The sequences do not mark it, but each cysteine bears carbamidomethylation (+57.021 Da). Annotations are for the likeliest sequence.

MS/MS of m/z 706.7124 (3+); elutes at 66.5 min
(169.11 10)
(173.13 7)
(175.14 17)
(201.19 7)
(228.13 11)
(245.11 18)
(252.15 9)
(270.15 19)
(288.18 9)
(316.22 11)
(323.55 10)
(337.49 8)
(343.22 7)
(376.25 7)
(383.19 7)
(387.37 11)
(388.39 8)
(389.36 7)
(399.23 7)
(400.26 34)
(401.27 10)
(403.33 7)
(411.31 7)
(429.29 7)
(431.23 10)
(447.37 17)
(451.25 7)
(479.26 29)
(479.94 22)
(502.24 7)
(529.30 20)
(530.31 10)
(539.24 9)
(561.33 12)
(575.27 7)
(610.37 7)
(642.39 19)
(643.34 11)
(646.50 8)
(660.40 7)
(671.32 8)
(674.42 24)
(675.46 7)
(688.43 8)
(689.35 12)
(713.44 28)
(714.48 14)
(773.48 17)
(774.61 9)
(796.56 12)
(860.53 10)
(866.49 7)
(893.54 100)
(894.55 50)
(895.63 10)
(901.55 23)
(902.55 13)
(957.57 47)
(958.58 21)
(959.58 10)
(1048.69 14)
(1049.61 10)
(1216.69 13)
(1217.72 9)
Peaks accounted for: y1 +R at 175.14 | y4 +GPA at 400.26 | y5 +E at 529.30 | y6 +L at 642.39 | y7 +A at 713.44 | y8 +M[+15.9949] at 860.53 | y9 +P at 957.57 | y9++ at 479.26 | b5 at 561.33 | b6 +I at 674.42 | b7 +V at 773.48 | b7++ at 387.37 | b8 +Q at 901.55 | b8++ at 451.25 | b9 +F at 1048.69 | y2-H2O at 228.13 | y4-NH3 at 383.19 | a6 at 646.50 | y4 M+1 at 401.27 | b6 M+1 at 675.46 | y7 M+1 at 714.48 | b7 M+1 at 774.61 | b8 M+1 at 902.55 | y9 M+1 at 958.58 | b9 M+1 at 1049.61
Ranking:
* DKVM[+15.9949]AIVQFLPM[+15.9949]ALEGPAR (prob. 0.99)
Modified residues: oxidation on M4 and oxidation on M12 | Neutral mass: 2117.115 Da

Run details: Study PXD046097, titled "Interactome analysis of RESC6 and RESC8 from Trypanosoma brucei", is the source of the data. Source species: Trypanosoma brucei. The sample: strain: procyclic form 29-13; material: mitochondrial extract; extract: streptavidin pulldown of biotinylated proteins; genotype: RESC8-TurboID, RESC14 RNAi. Digested with trypsin. Fragmentation: HCD; instrument: Orbitrap Fusion Lumos. Fragment tolerance: 0.5 m/z.